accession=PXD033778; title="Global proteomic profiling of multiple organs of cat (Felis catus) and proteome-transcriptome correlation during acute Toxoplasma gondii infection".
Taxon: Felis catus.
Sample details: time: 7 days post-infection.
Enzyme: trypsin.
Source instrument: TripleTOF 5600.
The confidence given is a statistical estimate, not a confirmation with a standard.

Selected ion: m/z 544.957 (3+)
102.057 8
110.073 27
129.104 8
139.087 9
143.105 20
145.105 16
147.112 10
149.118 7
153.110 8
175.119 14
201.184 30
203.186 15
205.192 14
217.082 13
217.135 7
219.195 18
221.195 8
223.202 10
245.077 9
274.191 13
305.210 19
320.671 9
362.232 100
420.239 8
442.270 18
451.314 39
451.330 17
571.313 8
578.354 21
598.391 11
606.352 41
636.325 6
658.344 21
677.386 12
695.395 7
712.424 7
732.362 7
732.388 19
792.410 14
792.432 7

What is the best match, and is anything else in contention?
[iTRAQ8plex]-GPFADENFK[iTRAQ8plex]
Reliability: fairly high, 90%

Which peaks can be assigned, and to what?
  305.210 tag ion
  362.232 b1
  451.314 y1
  578.354 a3
  598.391 y2
  606.352 b3
  636.325 y8^2
  677.386 b4
  695.395 y3-NH3
  712.424 y3
  792.410 b5

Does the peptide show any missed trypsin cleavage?
No missed sites.

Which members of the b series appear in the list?
b1, b3, b4 and b5.

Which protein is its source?
Peptidyl-prolyl cis-trans isomerase (PPIH, G3XEW8), residues 93 to 101.